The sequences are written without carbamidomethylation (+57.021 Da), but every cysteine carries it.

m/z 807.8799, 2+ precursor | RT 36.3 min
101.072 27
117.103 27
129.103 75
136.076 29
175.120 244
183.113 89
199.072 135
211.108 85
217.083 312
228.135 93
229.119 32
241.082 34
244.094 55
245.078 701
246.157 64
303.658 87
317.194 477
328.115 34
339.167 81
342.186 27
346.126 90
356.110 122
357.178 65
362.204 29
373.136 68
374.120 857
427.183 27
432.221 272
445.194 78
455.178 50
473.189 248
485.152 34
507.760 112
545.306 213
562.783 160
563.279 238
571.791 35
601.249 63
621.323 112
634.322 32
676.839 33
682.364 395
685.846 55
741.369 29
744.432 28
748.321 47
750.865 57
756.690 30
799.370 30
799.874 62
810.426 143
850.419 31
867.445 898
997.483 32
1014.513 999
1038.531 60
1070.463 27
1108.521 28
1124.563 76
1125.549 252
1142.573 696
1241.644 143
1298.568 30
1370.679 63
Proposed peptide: N(deam)EEVQFGQHLDAAR (95%)
Mods: deamidation on N1 | Error: +1.1 ppm | Bond coverage: 12 of 13 | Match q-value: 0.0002 | Protein: Ribosomal oxygenase 1 (RIOX1, Q9H6W3) | Residues: 253-266 | Species: Homo sapiens | Measured neutral mass: 1613.745 Da
Fragment matches:
101.072 27 imm(Q)
117.103 27 ?
129.103 75 ?
136.076 29 ?
175.120 244 y1
183.113 89 ?
199.072 135 ?
211.108 85 EV-H2O internal
217.083 312 a2
228.135 93 VQ internal
229.119 32 EV internal
241.082 34 ?
244.094 55 ?
245.078 701 b2
246.157 64 y2
303.658 87 ?
317.194 477 y3
328.115 34 ?
339.167 81 EVQ-H2O internal
342.186 27 ?
346.126 90 a3
356.110 122 b3-H2O
357.178 65 EVQ internal
362.204 29 ?
373.136 68 ?
374.120 857 b3
427.183 27 ?
432.221 272 y4
445.194 78 a4
455.178 50 b4-H2O
473.189 248 b4
485.152 34 ?
507.760 112 y9^2+
545.306 213 y5
562.783 160 y10-H2O^2+
563.279 238 y10-NH3^2+
571.791 35 y10^2+
601.249 63 b5
621.323 112 y11^2+
634.322 32 ?
676.839 33 y12-H2O^2+
682.364 395 y6
685.846 55 y12^2+
741.369 29 y13-H2O^2+
744.432 28 ?
748.321 47 b6
750.865 57 ?
756.690 30 ?
799.370 30 precursor-NH3^2+
799.874 62 ?
810.426 143 y7
850.419 31 y8-NH3
867.445 898 y8
997.483 32 y9-NH3
1014.513 999 y9
1038.531 60 ?
1070.463 27 b9
1108.521 28 ?
1124.563 76 y10-H2O
1125.549 252 y10-NH3
1142.573 696 y10
1241.644 143 y11
1298.568 30 b11
1370.679 63 y12

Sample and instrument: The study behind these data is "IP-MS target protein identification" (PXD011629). Experimental condition: material: SDS-PAGE gel band of immunoprecipitate; treatment: immunoprecipitation with monoclonal antibody; extract: antibody pull-down, in-gel digest. The peptides come from proteins digested with trypsin. For these spectra the fragmentation method was HCD.